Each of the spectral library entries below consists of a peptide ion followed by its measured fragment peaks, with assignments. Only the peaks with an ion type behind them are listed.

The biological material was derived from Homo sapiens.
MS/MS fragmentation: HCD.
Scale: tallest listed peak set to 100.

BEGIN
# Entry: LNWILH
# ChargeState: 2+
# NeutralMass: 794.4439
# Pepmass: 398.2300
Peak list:
mz[110.072]=22 imm H
mz[156.077]=100 y1
mz[159.092]=13 imm W
mz[200.140]=7 a2
mz[211.108]=19 b2-17
mz[228.135]=17 b2
mz[251.151]=13 y2-18
mz[269.161]=72 y2
mz[272.176]=13 internal WI-28
mz[273.135]=9 internal NW-28
mz[300.171]=12 internal WI
mz[301.130]=20 internal NW
mz[333.174]=2 y5-17^2+
mz[382.245]=17 y3
mz[389.717]=3 parent-17^2+
mz[413.255]=2 internal WIL
mz[414.214]=25 b3
mz[527.299]=3 b4
mz[568.325]=20 y4
mz[665.342]=16 y5-17
mz[682.368]=14 y5
END
Conf.: confident, 98%

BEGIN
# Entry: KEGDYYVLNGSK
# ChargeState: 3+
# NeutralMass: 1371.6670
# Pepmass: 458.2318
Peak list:
mz[129.103]=16 y1-18
mz[130.088]=4 y1-17
mz[136.077]=100 imm Y
mz[147.114]=8 y1
mz[228.136]=5 internal LN
mz[234.146]=7 y2
mz[258.147]=4 b2
mz[291.168]=21 y3
mz[388.185]=12 y4-17
mz[405.212]=38 y4
mz[412.185]=9 b4-18
mz[430.196]=16 b4
mz[500.288]=5 y5-18
mz[501.271]=7 y5-17
mz[518.297]=91 y5
mz[565.266]=5 a5
mz[575.253]=10 b5-18
mz[593.261]=55 b5
mz[617.366]=50 y6
mz[738.315]=5 b6-18
mz[756.325]=51 b6
mz[780.437]=6 y7
mz[855.396]=12 b7
END
Conf.: confident, 99%

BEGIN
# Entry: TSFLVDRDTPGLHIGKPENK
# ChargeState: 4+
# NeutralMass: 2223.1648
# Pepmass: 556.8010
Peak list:
mz[110.072]=80 imm H
mz[120.082]=100 imm F
mz[129.103]=36 y1-18
mz[147.114]=17 y1
mz[161.093]=93 a2
mz[189.089]=63 b2
mz[223.157]=17 internal LH-28
mz[251.152]=18 internal LH
mz[261.159]=52 y2
mz[318.148]=29 b3-18
mz[461.762]=28 y8^2+
mz[487.255]=56 y4
mz[559.633]=26 y15^3+
mz[592.657]=44 y16^3+
mz[612.336]=13 b17^3+
mz[630.352]=60 y17^3+
mz[672.373]=78 y6
mz[679.375]=85 y18^3+
mz[708.386]=38 y19^3+
mz[785.458]=52 y7
mz[888.482]=21 y16^2+
mz[922.517]=13 y8
END
Conf.: confident, 99%

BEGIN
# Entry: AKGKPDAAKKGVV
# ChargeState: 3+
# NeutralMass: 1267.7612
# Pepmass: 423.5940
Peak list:
mz[118.086]=26 y1
mz[120.081]=10 b3-18^2+
mz[200.139]=17 b2
mz[336.725]=19 y7^2+
mz[385.255]=9 b4
mz[394.240]=21 y8^2+
mz[399.916]=14 y12^3+
mz[400.249]=16 y12^3+ isotope
mz[402.273]=11 y4
mz[442.763]=100 y9^2+
mz[483.259]=12 internal PDAAK
mz[506.809]=12 y10^2+
mz[526.815]=9 b11^2+
mz[530.365]=11 y5
mz[535.322]=69 y11^2+
mz[599.370]=33 y12^2+
mz[601.409]=14 y6
mz[611.350]=11 internal PDAAKK
mz[668.373]=11 b7
mz[672.440]=11 y7
mz[787.476]=9 y8
mz[884.518]=53 y9
END
Conf.: confident, 99%